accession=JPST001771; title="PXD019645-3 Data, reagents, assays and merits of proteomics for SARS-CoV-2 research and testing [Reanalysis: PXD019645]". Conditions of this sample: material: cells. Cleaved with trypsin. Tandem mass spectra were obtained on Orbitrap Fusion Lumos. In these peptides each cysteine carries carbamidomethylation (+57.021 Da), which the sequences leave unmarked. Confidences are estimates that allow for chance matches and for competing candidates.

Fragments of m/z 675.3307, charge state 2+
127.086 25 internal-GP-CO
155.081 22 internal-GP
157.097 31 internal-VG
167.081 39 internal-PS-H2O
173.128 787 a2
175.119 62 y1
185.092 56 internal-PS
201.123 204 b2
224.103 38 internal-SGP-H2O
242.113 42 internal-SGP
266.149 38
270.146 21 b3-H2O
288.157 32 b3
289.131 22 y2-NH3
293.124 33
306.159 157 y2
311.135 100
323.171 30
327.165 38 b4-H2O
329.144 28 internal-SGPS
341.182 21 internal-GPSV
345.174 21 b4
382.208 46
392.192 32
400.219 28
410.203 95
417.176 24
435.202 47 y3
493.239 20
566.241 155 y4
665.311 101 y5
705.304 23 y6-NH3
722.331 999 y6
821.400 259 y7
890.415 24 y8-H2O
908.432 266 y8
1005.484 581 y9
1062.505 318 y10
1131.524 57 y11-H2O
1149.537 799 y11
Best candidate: SISGPSVGVMEMR
Posterior probability: 0.99
Mods: none
Molecular formula: C55H96N16O19S2
Matched intensity: 92%
Backbone bonds with an ion: 11 of 12
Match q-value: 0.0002
Order not shown by the fragments: S1-I2